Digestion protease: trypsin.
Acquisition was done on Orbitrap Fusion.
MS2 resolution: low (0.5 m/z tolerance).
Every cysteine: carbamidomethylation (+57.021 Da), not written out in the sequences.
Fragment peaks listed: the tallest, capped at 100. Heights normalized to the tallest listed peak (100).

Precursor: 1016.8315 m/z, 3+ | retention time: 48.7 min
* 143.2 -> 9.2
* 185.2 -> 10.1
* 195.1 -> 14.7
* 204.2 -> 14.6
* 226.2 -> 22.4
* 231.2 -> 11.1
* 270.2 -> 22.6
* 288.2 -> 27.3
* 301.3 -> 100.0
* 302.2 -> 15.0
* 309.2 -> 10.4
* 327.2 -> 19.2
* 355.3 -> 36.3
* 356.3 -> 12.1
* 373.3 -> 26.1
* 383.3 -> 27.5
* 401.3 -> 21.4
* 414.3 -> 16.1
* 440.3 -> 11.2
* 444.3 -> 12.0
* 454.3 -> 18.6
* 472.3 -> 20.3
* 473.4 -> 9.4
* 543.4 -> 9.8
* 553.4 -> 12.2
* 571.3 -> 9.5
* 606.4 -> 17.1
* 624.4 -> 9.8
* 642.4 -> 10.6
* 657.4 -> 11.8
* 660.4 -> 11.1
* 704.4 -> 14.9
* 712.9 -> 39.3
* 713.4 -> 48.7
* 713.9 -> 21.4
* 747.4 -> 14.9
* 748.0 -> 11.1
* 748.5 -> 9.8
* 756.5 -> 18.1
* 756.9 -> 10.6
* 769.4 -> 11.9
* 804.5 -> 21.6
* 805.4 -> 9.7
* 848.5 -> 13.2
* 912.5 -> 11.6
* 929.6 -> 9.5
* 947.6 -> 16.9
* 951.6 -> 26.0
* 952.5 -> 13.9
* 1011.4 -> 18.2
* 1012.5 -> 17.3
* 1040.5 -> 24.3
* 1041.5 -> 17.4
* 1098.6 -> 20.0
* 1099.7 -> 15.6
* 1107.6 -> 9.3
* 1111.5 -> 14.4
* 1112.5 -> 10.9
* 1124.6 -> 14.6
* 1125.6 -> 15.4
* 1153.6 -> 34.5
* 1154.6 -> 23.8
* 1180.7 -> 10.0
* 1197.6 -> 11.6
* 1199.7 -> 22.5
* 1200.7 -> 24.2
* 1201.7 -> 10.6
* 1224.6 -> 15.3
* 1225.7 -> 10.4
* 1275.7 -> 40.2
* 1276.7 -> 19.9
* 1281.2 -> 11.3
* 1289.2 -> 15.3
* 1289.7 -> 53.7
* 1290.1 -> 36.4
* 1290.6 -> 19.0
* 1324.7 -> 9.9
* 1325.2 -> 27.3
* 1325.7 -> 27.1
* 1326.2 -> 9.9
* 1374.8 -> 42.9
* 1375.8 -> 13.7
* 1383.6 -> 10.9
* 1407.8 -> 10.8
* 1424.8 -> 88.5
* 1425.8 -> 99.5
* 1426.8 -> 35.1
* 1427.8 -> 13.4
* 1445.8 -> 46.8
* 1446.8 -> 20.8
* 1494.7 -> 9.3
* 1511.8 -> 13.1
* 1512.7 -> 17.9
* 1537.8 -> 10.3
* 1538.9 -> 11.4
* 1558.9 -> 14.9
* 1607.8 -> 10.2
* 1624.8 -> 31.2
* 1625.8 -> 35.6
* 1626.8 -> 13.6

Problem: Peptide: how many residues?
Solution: The peptide has 27 residues.

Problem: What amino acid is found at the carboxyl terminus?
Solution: Residue: lysine (K).

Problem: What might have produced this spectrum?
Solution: ETGIAPSTSHSEWQLPQTFFFNELPGK - 99%

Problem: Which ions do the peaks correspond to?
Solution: 204.2 -> y2, 301.3 -> y3, 414.3 -> y4, 543.4 -> y5, 657.4 -> y6, 804.5 -> y7, 951.6 -> y8, 1098.6 -> y9, 1199.7 -> y10, 1424.8 -> y12, 712.9 -> y12^2, 1537.8 -> y13, 769.4 -> y13^2, 1289.2 -> y22^2, 1324.7 -> y23^2, 231.2 -> b2, 288.2 -> b3, 401.3 -> b4, 472.3 -> b5, 1197.6 -> b12, 1383.6 -> b13, 1511.8 -> b14, 756.5 -> b14^2, 1624.8 -> b15, 1374.8 -> b24^2, 1407.8 -> y12-17, 270.2 -> b3-18, 383.3 -> b4-18, 454.3 -> b5-18, 747.4 -> b14-18^2, 373.3 -> a4, 444.3 -> a5, 805.4 -> y7 isotope, 952.5 -> y8 isotope, 1099.7 -> y9 isotope, 1538.9 -> y13 isotope, 1625.8 -> b15 isotope

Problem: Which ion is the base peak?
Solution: The ion observed at m/z 301.3 is y3. It represents the last 3 residues (PGK), charge 1+.